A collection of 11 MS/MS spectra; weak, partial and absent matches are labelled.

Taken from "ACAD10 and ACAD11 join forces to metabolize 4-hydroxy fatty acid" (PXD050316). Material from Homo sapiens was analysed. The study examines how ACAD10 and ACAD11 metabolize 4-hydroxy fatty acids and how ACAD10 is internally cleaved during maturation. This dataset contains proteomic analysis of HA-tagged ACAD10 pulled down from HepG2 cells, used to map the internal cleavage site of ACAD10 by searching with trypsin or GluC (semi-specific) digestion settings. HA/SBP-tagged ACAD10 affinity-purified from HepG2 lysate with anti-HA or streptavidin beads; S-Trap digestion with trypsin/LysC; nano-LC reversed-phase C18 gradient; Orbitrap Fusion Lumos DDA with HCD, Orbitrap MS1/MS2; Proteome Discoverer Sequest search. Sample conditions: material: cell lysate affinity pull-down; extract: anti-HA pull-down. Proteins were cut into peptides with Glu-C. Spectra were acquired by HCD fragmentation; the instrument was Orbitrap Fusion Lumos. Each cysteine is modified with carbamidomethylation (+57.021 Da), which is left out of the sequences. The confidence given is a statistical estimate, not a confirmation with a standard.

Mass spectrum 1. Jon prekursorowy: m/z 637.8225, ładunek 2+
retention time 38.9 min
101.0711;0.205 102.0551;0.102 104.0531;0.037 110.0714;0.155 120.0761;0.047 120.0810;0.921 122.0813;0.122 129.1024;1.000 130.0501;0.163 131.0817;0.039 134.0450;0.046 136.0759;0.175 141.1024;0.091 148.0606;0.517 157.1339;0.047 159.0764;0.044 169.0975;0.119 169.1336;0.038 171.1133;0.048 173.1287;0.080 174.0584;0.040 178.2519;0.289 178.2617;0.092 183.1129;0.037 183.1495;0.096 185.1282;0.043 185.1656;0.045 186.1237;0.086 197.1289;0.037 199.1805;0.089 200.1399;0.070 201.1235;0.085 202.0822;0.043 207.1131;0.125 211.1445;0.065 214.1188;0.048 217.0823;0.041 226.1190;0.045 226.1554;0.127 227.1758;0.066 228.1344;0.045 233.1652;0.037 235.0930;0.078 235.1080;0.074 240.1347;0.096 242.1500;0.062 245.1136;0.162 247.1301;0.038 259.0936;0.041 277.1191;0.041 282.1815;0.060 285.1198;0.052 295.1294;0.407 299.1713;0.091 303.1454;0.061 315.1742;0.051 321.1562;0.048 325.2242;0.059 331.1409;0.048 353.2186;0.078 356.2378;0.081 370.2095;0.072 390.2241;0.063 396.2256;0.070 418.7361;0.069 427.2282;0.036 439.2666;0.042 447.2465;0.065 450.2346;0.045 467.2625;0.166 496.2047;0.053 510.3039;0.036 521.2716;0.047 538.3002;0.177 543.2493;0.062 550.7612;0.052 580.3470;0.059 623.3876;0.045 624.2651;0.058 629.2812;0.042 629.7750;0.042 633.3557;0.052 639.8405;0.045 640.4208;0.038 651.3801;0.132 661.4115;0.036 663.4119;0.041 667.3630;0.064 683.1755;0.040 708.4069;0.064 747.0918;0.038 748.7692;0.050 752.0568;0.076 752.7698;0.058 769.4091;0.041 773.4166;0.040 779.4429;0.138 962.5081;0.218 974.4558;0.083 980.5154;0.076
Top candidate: no reliable match
Neutral mass: 1273.630 Da

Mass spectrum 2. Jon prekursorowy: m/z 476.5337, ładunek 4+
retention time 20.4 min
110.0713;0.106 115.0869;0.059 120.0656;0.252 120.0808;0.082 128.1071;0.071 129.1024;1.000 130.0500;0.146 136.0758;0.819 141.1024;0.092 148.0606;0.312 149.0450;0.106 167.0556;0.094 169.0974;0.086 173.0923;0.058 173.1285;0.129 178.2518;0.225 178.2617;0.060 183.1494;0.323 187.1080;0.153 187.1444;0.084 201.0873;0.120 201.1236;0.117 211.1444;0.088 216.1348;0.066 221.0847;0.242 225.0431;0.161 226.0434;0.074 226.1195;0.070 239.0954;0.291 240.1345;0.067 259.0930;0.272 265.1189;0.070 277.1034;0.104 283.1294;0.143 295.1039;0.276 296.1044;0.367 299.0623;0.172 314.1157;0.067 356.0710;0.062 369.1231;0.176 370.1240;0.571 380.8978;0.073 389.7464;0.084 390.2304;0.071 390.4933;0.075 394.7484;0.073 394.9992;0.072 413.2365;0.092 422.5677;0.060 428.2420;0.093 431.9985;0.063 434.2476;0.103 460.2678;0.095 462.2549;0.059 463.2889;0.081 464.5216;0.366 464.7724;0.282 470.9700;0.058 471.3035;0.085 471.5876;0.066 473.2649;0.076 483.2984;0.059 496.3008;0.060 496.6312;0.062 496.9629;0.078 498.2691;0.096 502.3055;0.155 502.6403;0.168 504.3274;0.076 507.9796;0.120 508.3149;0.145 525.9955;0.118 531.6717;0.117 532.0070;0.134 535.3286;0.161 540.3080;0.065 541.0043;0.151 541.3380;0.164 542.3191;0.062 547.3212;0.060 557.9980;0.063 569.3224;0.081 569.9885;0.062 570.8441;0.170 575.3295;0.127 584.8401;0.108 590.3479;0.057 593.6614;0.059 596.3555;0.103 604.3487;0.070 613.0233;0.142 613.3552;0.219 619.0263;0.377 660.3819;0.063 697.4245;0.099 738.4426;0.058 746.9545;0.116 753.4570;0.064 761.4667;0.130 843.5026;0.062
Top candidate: no reliable match
Neutral mass: 1902.106 Da

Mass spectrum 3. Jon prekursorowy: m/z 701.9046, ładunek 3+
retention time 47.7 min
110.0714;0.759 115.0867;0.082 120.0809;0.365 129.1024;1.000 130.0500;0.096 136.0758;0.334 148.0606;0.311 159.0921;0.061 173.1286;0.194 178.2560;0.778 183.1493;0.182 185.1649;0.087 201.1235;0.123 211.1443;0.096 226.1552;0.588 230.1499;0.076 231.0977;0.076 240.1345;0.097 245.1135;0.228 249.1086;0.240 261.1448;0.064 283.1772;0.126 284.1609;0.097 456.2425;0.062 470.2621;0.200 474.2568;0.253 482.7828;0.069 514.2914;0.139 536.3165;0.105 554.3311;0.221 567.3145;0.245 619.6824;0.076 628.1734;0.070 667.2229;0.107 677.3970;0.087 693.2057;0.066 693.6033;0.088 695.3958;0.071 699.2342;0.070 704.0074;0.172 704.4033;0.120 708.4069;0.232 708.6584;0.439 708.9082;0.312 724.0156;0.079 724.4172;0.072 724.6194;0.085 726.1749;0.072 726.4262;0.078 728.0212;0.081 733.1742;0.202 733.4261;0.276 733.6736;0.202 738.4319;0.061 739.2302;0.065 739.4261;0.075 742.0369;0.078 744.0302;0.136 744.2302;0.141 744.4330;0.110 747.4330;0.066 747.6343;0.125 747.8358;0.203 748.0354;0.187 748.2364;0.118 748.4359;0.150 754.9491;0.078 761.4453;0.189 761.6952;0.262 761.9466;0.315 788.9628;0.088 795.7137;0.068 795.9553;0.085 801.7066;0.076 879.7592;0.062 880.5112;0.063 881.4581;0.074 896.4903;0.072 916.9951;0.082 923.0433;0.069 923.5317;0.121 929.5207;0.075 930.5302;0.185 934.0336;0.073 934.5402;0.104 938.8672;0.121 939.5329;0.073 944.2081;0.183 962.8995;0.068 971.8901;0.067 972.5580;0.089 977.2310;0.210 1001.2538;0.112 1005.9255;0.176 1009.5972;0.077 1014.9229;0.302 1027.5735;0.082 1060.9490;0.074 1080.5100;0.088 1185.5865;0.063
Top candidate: unknown
Neutral mass: 2102.692 Da

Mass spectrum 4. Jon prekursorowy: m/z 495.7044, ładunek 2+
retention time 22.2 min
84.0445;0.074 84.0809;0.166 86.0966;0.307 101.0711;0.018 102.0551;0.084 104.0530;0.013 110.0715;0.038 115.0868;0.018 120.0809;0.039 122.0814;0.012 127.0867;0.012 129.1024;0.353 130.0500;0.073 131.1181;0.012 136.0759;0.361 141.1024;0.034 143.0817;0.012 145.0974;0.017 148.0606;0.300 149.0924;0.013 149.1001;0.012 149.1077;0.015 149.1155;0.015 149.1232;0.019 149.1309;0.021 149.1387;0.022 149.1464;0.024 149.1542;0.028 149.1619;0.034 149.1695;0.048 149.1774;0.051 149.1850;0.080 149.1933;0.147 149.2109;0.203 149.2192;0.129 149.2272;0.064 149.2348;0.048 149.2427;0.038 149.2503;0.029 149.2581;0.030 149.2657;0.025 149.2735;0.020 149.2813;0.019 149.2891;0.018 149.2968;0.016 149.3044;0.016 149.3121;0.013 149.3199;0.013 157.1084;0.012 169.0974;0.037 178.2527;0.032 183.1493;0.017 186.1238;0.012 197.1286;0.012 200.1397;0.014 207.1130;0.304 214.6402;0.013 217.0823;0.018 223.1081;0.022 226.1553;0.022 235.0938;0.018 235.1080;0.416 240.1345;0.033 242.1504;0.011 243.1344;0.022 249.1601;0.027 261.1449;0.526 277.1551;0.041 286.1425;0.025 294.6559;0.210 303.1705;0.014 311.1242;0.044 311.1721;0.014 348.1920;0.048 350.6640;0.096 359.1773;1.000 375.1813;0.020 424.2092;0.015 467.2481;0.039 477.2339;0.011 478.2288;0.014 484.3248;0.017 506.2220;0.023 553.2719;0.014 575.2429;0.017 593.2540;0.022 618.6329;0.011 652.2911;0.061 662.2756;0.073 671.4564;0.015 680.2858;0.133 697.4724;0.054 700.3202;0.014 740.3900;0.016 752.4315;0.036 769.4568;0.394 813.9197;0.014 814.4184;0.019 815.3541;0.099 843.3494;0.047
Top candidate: RSMMSSYE - good, 85%
Molecular formula: C39H63N11O15S2; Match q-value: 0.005; Protein match: Protein SON (SON, P18583); Neutral mass: 989.394 Da; Residues the ladder does not order: R1-M3
Peak annotations: 84.0445 (immonium E-H2O); 102.0551 (immonium E); 104.0530 (immonium M); 130.0500 (y1-H2O); 136.0759 (immonium Y); 148.0606 (y1); 311.1242 (y2); 375.1813 (b3); 478.2288 (a4); 506.2220 (b4); 575.2429 (b5-H2O); 593.2540 (b5); 652.2911 (a6); 662.2756 (b6-H2O); 680.2858 (b6); 815.3541 (a7); 843.3494 (b7)

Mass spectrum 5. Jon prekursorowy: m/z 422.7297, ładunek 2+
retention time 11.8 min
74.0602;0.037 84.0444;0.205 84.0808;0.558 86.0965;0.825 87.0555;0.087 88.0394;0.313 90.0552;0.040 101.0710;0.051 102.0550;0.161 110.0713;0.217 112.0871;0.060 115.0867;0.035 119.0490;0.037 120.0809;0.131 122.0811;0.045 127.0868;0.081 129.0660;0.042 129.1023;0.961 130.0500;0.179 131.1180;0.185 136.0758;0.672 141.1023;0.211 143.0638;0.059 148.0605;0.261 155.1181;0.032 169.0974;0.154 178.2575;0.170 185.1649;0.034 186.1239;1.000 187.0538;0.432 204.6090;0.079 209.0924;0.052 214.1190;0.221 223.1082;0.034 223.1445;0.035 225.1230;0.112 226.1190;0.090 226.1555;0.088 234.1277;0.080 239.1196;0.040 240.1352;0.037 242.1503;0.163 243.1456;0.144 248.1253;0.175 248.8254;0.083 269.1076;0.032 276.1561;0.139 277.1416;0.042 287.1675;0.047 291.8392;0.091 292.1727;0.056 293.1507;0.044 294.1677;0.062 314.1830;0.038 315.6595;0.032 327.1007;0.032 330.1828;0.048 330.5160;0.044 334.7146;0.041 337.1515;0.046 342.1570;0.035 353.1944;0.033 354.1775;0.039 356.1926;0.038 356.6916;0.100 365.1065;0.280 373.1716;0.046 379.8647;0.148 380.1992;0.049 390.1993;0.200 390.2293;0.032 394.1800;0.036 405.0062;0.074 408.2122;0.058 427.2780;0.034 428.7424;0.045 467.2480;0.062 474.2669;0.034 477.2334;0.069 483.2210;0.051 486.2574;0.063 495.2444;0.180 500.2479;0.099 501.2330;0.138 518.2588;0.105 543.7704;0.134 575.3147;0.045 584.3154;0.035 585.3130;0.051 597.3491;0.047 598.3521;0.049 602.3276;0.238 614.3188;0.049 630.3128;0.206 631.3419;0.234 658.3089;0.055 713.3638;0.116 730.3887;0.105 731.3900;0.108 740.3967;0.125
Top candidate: NVIQNKE - fair, 70%; else VNIQGGKE - speculative, 25%
Neutral mass: 843.445 Da
Peak annotations for the first candidate: 84.0444 (immonium E-H2O); 84.0808 (immonium K-NH3); 86.0965 (immonium L/I); 87.0555 (a1); 101.0710 (immonium Q); 102.0550 (immonium E); 130.0500 (y1-H2O); 148.0605 (y1); 186.1239 (a2); 214.1190 (b2); 276.1561 (y2); 356.1926 (int IQN); 373.1716 (y3-NH3); 390.1993 (y3); 500.2479 (y4-H2O); 501.2330 (y4-NH3); 518.2588 (y4); 614.3188 (y5-NH3); 631.3419 (y5)

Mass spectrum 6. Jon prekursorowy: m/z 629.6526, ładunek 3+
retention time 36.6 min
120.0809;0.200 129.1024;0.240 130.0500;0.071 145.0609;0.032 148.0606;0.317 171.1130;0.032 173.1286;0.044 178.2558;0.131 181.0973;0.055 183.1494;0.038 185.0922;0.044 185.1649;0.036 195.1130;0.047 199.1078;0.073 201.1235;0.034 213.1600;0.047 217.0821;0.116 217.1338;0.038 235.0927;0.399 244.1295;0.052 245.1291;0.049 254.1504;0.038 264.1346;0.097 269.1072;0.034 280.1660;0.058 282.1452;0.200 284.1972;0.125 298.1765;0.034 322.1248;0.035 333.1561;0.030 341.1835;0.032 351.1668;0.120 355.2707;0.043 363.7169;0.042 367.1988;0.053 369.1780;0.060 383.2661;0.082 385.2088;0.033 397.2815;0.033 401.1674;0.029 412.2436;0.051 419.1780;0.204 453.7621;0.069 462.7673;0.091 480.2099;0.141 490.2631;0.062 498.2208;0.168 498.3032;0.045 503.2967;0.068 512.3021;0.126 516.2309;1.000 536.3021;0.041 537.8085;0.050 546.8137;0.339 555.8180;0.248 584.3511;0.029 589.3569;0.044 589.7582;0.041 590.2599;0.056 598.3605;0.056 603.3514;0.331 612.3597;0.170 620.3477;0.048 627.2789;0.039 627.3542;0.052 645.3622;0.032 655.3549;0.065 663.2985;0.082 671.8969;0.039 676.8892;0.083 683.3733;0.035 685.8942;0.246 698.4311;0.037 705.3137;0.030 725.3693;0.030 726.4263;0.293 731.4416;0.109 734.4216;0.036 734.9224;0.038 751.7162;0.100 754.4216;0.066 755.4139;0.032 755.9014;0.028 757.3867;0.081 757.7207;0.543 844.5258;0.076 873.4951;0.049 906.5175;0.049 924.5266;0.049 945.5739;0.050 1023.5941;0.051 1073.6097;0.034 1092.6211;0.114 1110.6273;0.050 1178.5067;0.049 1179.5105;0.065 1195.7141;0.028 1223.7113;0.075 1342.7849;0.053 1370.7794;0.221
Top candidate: unidentified
Neutral mass: 1885.936 Da

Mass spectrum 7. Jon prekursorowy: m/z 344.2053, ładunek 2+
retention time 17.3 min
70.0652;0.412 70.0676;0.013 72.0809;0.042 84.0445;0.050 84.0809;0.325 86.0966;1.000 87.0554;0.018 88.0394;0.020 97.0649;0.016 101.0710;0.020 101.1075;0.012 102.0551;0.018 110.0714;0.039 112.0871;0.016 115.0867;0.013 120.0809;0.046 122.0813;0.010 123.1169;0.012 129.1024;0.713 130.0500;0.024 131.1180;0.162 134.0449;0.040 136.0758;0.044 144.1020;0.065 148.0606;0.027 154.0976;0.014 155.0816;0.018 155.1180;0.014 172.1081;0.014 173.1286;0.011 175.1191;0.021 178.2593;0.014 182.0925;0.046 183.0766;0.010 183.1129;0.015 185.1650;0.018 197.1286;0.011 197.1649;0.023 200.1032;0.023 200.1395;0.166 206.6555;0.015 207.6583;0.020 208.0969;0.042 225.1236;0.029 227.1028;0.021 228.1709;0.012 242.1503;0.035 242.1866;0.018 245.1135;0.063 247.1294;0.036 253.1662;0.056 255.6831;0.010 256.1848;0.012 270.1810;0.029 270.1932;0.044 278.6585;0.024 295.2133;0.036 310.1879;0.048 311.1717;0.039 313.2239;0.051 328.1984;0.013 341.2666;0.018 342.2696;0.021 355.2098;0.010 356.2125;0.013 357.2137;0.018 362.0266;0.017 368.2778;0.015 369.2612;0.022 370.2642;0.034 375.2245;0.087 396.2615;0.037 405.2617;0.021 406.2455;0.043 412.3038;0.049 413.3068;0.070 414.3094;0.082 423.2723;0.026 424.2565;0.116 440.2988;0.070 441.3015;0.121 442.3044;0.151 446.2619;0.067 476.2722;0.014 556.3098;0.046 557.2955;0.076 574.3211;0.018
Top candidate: LGAAKVE - tentative, 55%; else LAGAKVE - speculative, 20%
Neutral mass: 686.396 Da
Peak annotations for the first candidate: 72.0809 (immonium V); 84.0445 (immonium E-H2O); 84.0809 (immonium K-NH3); 86.0966 (immonium L/I); 101.1075 (immonium K); 102.0551 (immonium E); 130.0500 (y1-H2O); 148.0606 (y1); 200.1032 (int GAA); 242.1503 (b3); 247.1294 (y2); 278.6585 (y6-H2O(2+)); 328.1984 (int GAAK); 357.2137 (y3-H2O); 375.2245 (y3); 423.2723 (b5-H2O); 424.2565 (b5-NH3); 446.2619 (y4); 556.3098 (y6-H2O); 557.2955 (y6-NH3); 574.3211 (y6)

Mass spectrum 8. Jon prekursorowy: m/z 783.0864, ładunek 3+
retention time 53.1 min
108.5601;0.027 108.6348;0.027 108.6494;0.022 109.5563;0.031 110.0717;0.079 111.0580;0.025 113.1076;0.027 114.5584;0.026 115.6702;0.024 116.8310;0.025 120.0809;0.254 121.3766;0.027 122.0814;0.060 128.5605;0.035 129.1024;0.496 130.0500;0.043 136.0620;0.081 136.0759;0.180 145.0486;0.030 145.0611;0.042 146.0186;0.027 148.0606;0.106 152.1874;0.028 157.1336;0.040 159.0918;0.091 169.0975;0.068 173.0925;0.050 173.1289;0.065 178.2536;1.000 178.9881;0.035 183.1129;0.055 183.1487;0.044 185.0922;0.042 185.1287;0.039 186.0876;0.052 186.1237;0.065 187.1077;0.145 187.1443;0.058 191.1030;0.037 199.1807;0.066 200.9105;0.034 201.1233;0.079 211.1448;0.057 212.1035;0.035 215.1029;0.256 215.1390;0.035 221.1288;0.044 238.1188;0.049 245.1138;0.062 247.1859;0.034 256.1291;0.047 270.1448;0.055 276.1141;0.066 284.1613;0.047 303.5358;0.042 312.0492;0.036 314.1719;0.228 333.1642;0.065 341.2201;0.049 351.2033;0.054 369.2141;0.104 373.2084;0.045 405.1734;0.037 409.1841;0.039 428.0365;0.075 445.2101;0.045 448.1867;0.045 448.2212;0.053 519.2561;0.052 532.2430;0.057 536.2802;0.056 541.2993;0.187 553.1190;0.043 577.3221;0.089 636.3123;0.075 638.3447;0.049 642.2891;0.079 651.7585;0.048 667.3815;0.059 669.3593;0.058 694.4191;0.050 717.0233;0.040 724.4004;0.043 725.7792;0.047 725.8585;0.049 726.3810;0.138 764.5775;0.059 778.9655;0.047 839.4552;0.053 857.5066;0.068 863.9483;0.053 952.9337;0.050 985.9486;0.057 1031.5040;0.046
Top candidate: no confident match
Neutral mass: 2346.237 Da

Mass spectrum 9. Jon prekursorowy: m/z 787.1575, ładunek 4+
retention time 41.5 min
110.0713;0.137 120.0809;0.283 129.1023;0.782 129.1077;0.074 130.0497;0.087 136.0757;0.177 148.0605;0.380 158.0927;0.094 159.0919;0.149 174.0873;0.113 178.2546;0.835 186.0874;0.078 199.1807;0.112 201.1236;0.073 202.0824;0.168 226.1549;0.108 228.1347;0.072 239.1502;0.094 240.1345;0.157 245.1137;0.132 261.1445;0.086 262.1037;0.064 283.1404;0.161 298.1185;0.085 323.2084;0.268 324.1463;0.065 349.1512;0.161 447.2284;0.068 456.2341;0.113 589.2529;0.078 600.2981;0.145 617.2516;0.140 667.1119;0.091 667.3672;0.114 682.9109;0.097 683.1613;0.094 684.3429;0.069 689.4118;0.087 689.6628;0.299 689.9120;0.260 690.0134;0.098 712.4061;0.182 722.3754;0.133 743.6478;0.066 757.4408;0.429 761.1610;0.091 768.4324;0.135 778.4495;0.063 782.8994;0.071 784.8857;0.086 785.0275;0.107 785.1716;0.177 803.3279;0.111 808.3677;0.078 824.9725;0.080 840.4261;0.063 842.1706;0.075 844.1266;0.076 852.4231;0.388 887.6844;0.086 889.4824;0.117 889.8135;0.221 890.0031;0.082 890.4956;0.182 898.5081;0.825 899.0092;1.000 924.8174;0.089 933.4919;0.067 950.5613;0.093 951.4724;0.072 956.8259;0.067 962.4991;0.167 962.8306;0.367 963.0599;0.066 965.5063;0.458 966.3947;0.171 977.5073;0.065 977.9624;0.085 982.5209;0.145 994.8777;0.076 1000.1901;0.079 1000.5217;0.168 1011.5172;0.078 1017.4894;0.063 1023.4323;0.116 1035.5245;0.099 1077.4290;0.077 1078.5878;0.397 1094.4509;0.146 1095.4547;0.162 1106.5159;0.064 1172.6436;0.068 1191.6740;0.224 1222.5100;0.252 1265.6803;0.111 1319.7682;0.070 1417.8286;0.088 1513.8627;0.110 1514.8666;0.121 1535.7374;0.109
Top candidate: no peptide assigned
Neutral mass: 3144.601 Da

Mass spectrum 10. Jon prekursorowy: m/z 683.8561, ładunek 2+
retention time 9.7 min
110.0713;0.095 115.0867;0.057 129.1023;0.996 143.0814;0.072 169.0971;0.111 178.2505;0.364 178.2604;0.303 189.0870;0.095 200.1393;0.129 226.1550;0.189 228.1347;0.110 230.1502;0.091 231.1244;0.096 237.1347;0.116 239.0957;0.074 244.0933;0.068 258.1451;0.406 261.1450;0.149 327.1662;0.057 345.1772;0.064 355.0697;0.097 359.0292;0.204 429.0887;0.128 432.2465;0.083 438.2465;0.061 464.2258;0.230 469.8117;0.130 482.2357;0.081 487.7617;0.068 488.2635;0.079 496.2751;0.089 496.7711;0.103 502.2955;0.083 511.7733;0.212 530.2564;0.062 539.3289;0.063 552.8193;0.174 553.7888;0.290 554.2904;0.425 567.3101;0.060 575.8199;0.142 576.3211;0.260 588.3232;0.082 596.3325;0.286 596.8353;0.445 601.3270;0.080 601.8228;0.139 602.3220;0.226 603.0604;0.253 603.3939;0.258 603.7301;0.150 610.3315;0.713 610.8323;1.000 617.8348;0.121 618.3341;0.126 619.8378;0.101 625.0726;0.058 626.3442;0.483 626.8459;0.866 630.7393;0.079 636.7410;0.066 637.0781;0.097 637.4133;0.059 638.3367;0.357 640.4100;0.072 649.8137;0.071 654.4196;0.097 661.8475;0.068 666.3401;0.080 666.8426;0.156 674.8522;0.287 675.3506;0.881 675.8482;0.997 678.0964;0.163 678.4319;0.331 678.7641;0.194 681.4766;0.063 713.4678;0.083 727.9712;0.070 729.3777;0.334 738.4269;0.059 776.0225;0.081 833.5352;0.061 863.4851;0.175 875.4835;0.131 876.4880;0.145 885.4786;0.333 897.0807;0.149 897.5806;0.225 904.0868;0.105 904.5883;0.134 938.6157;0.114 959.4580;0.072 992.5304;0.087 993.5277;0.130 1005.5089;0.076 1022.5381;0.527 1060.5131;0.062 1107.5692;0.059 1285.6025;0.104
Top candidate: DTKHRPKENLE - firm, 99%
Molecular formula: C57H95N19O20; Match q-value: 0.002; Protein match: Large ribosomal subunit protein bL9m (MRPL9, Q9BYD2); Neutral mass: 1365.698 Da; Residues the ladder does not order: P6-K7
Peak annotations: 110.0713 (immonium H); 189.0870 (a2); 261.1450 (y2); 327.1662 (b3-H2O); 345.1772 (b3); 432.2465 (b7(2+)); 464.2258 (b4-H2O); 482.2357 (b4); 487.7617 (b8-H2O(2+)); 488.2635 (b8-H2O(2+) M+1); 496.7711 (b8(2+)); 511.7733 (y8(2+)); 553.7888 (b9(2+)); 567.3101 (y9-NH3(2+)); 575.8199 (y9(2+)); 601.3270 (b10-H2O(2+)); 601.8228 (b10-NH3(2+)); 610.3315 (b10(2+)); 610.8323 (b10(2+) M+1); 617.8348 (y10-NH3(2+)); 618.3341 (y10-NH3(2+) M+1); 626.3442 (y10(2+)); 638.3367 (b5); 674.8522 (precursor-H2O(2+)); 675.3506 (precursor-NH3(2+)); 675.8482 (precursor-NH3(2+) M+1); 729.3777 (y6); 863.4851 (b7); 885.4786 (y7); 992.5304 (b8); 1005.5089 (y8-NH3); 1022.5381 (y8)

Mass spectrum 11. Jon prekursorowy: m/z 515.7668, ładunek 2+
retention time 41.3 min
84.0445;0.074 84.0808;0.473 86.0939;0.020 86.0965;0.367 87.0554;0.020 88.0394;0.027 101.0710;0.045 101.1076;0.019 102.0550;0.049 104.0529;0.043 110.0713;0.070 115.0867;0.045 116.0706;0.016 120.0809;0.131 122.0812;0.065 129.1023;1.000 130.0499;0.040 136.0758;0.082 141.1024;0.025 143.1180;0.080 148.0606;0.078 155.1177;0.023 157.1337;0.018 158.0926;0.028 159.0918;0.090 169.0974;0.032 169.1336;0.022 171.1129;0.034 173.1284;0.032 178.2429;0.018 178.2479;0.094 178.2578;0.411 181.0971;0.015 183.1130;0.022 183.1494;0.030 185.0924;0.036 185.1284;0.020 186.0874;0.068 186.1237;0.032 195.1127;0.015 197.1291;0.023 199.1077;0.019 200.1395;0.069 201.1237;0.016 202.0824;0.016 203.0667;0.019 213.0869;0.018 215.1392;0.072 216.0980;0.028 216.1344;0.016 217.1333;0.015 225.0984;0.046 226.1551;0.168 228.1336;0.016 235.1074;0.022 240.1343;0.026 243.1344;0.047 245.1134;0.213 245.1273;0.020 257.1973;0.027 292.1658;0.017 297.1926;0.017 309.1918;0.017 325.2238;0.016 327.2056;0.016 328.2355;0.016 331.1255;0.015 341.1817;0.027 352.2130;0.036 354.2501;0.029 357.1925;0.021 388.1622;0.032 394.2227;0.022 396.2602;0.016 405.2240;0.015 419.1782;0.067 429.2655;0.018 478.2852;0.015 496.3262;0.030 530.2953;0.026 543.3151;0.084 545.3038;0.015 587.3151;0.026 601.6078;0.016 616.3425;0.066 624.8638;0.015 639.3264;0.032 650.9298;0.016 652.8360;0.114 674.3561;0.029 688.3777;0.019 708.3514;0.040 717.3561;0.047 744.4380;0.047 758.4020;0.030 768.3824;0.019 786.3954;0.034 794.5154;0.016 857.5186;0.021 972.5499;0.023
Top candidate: no reliable match
Neutral mass: 1029.519 Da